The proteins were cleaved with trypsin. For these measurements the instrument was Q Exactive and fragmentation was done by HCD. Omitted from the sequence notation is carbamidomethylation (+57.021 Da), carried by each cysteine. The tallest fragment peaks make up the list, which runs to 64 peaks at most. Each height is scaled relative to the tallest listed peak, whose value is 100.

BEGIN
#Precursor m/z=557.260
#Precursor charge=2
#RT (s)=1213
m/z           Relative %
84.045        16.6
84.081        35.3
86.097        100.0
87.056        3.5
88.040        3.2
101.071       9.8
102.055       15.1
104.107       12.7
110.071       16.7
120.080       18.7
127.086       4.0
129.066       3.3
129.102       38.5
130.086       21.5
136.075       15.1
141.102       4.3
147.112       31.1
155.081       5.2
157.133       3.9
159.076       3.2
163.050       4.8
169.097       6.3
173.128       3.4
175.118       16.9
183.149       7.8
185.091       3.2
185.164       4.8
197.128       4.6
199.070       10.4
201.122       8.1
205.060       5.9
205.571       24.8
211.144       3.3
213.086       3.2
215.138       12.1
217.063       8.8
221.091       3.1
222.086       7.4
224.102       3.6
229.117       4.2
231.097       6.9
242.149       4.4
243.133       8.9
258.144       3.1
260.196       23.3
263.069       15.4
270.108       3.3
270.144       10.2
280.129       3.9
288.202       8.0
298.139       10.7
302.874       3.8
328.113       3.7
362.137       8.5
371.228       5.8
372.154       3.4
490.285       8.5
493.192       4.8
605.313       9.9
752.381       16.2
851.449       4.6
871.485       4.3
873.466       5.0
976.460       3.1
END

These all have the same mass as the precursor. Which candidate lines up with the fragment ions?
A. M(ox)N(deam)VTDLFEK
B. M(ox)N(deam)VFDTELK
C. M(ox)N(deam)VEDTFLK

Result: B, M(ox)N(deam)VFDTELK.

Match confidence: 99%
Peak identities:
86.097 → imm. L/I
129.102 → y1-H2O
84.081 → imm. K-NH3
147.112 → y1
260.196 → y2
130.086 → y1-NH3
120.080 → imm. F
84.045 → imm. E-H2O
752.381 → y6
263.069 → b2
102.055 → imm. E
298.139 → b3-CH4SO
199.070 → b2-CH4SO
605.313 → y5
362.137 → b3
490.285 → y4
371.228 → y3-H2O
493.192 → internal FDTE
851.449 → y7
88.040 → imm. D